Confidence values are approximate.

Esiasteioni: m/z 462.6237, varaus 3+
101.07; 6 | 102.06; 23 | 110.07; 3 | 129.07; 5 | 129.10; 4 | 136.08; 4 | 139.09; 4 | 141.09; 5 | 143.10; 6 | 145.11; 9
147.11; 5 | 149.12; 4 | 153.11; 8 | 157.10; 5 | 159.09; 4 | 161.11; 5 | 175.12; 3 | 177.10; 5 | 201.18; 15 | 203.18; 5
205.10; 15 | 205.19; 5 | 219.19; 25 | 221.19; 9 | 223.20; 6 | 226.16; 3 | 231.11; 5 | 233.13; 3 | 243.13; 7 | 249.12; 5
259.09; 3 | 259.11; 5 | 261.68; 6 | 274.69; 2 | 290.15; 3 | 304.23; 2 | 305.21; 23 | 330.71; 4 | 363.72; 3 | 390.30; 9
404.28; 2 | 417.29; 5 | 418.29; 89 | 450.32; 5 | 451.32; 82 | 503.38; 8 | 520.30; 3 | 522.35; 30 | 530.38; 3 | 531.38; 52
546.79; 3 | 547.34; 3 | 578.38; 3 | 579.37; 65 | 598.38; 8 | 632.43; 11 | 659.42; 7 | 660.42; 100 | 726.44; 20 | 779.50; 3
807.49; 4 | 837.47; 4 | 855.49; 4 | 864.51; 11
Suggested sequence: (itraq8)-LLEFGAK(itraq8) [99%]
Mods: an iTRAQ 8-plex tag on the N-terminus and an iTRAQ 8-plex tag on K7
Chemical formula: C51[13C]14H108N14[15N]2O16
Calculated mass: 1384.8540 Da
Share of listed intensity explained: 74%
Taxon: Phaeodactylum tricornutum
Measured neutral mass: 1384.849 Da
Residues whose order the peaks leave open: none
Ion assignments:
ion	m/z
y1	451.32
y1²⁺	226.16
y2	522.35
y2²⁺	261.68
y3	579.37
y4	726.44
y4²⁺	363.72
y5	855.49
b1	418.29
b2	531.38
b3	660.42
b4	807.49
b5	864.51
y5-H2O	837.47
a1	390.30
a2	503.38
a3	632.43
a4	779.50
int GA-CO	101.07
int GA	129.07
int FG-CO	177.10
int FG	205.10
int LE	243.13
immonium E	102.06
whole tag	305.21

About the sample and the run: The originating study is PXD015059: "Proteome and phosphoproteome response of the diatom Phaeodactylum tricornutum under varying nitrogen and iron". The sample comes from Phaeodactylum tricornutum. The diatom Phaeodactylum tricornutum was grown under varying iron levels over a diel cycle, or under short-term nitrogen changes with different nitrogen sources. The proteome and phosphoproteome were profiled with iTRAQ labelling to find phosphorylation changes tied to nutrient status. The digesting enzyme was trypsin. Acquisition was done on LTQ Orbitrap Velos.